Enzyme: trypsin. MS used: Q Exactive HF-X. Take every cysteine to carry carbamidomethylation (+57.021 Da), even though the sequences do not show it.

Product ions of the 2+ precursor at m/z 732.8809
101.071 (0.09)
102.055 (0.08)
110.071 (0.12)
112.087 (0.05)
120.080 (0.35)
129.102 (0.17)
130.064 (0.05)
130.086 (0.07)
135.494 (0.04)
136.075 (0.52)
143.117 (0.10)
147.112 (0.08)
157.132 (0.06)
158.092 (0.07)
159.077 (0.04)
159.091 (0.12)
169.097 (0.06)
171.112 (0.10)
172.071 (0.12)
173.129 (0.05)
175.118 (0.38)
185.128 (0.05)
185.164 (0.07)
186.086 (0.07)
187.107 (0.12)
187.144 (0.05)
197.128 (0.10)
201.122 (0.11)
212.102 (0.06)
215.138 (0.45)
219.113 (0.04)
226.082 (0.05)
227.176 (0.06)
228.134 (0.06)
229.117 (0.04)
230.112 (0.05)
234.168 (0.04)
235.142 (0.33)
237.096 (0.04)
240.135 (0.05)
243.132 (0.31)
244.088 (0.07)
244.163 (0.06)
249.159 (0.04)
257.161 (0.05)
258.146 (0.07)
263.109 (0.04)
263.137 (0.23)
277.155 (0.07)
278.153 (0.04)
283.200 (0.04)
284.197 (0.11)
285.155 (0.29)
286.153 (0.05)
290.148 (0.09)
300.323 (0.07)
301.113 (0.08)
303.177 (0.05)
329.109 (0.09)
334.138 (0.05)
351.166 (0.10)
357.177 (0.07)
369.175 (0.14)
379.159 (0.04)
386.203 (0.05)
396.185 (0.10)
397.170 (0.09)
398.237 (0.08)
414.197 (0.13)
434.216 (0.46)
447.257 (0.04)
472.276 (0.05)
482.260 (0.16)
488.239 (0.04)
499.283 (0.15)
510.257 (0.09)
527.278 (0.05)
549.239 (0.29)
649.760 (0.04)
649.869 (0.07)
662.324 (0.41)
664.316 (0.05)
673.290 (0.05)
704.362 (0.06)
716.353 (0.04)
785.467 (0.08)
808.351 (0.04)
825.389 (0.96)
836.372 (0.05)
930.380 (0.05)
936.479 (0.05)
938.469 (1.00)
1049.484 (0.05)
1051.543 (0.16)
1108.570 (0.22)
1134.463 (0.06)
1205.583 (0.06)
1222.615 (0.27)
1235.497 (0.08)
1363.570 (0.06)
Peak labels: {"y1": 175.12, "y2": 303.18, "y3": 434.22, "y4": 549.24, "y5": 662.32, "y6": 825.39, "y7": 938.47, "y8": 1051.54, "y9": 1108.57, "y10": 1222.62, "b2": 243.13, "b3": 357.18, "b4": 414.20, "b5": 527.28, "y1-17": 158.09, "y2-17": 286.15, "y6-17": 808.35, "y10-17": 1205.58, "b4-18": 396.19, "b4-17": 397.17, "b5-17": 510.26, "a2": 215.14, "a4": 386.20, "a5": 499.28, "GL-28 internal": 143.12, "GL internal": 171.11, "NG internal": 172.07, "ID-28 internal": 201.12, "LL internal": 227.18, "ID internal": 229.12, "LY-28 internal": 249.16, "LY internal": 277.16, "GLL internal": 284.20, "NGL internal": 285.16, "ENG internal": 301.11, "NGLL internal": 398.24, "GLLY internal": 447.26, "imm Q": 101.07, "imm E": 102.06, "imm R-17": 112.09, "imm Y": 136.08}
Putative peptide: LENGLLYIDMQR, confident
Modified residues: none | Formula: C64H105N17O20S | Calculated monoisotopic mass: 1463.7442 Da | Mass error: +2.0 ppm | Share of listed intensity explained: 63% | Backbone bonds with an ion: 10 of 11 | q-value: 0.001 | Residues whose order the peaks leave open: L1-E2